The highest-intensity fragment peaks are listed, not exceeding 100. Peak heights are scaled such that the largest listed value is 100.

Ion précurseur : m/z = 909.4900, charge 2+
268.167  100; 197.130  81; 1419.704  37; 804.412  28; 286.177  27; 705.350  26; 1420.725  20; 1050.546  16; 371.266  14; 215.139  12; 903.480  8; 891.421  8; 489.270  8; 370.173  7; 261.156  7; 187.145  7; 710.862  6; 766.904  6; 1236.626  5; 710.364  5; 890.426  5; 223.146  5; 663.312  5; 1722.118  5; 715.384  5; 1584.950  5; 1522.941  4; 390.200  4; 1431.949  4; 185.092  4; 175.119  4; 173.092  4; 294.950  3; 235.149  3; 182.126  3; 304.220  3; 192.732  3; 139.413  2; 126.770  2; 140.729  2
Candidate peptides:
1. ITALPSGQFVVTDVEGGK: 0.99
PTMs: none; Elemental formula: C81H132N20O27; Precursor mass error: +4.6 ppm; Organism: Homo sapiens
Fragment assignments: int TA (173.09) | int PS (185.09) | a2 (187.15) | b2-H2O (197.13) | b2 (215.14) | y3 (261.16) | b3-H2O (268.17) | b3 (286.18) | int PSGQ (370.17) | y4 (390.20) | y5 (489.27) | y7 (705.35) | y14(2+) (710.36) | y14(2+) 13C (710.86) | y15(2+) (766.90) | y8 (804.41) | y9 (903.48) | y10 (1050.55) | y14 (1419.70)

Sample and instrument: The sample under study is from Homo sapiens. Fragmentation | HCD.